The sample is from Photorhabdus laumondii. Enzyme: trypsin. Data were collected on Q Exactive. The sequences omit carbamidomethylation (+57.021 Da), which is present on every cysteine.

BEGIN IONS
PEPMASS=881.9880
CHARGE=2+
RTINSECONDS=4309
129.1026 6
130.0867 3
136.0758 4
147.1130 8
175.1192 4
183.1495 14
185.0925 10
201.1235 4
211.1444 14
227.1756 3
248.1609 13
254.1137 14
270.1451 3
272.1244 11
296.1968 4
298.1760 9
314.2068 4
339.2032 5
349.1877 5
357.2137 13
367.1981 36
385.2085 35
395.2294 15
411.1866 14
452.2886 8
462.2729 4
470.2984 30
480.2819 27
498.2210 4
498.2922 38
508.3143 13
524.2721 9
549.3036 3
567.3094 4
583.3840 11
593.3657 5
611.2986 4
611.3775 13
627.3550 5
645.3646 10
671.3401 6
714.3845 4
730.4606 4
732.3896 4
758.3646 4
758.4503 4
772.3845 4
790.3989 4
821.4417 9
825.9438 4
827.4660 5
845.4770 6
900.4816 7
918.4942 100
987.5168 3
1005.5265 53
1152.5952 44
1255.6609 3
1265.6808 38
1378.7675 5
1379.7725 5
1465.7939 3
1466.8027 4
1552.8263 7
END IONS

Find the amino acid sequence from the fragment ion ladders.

Converting the precursor at m/z 881.9880 (2+) to neutral mass gives 1761.961 Da.

The y ions, taken from the C-terminus, build up from water plus a proton (19.018):
y1 147.1130: +128.0952 = K
y2 248.1609: +101.0479 = T
y3 395.2294: +147.0685 = F
y4 508.3143: +113.0849 = L/I
y 821.4417: +313.1274 = an unassigned stretch
y 918.4942: +97.0525 = P
y 1005.5265: +87.0323 = S
y 1152.5952: +147.0687 = F
y 1265.6808: +113.0856 = L/I
y 1378.7675: +113.0867 = L/I
y 1465.7939: +87.0264 = S
y 1552.8263: +87.0324 = S
End of the y ladder to MH+: 210.14 = maybe L/I + P; order not shown

Beginning at a proton (1.007), read the b ions from the N-terminus:
b2 211.1444: +210.1371 = maybe L/I + P; order not shown
b3 298.1760: +87.0316 = S
b4 385.2085: +87.0325 = S
b5 498.2922: +113.0837 = L/I
b6 611.3775: +113.0853 = L/I
b7 758.4503: +147.0728 = F
b8 845.4770: +87.0267 = S
b 1255.6609: +410.1839 = an unassigned stretch

Together the steps give <210.1371>SSLLFSP<313.1274>LFTK, with each open stretch written as its mass. L is written for L/I.

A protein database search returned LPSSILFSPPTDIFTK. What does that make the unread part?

The gap of 210.1371 is LP, calculated 210.137.
The gap of 313.1274 is PTD, calculated 313.127.
Peptide mass: 1761.955 Da (calculated).

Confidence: high, 99%
Fragment matches:
mz,ion
147.1130,y1+
248.1609,y2+
395.2294,y3+
508.3143,y4+
821.4417,y7+
918.4942,y8+
1005.5265,y9+
1152.5952,y10+
1265.6808,y11+
1378.7675,y12+
1465.7939,y13+
1552.8263,y14+
211.1444,b2+
298.1760,b3+
385.2085,b4+
498.2922,b5+
611.3775,b6+
758.4503,b7+
845.4770,b8+
1255.6609,b12+
129.1026,y1-H2O+
130.0867,y1-NH3+
900.4816,y8-H2O+
987.5168,y9-H2O+
367.1981,b4-H2O+
480.2819,b5-H2O+
593.3657,b6-H2O+
827.4660,b8-H2O+
183.1495,a2+
357.2137,a4+
470.2984,a5+
583.3840,a6+
730.4606,a7+
185.0925,int PS
201.1235,int SI
227.1756,int IL
254.1137,int PSS-H2O
272.1244,int PSS
296.1968,int SIL-H2O
314.2068,int SIL
411.1866,int PPTD
524.2721,int PPTDI
645.3646,int PSSILF
671.3401,int PPTDIF
1379.7725,y12+ iso1
1466.8027,y13+ iso1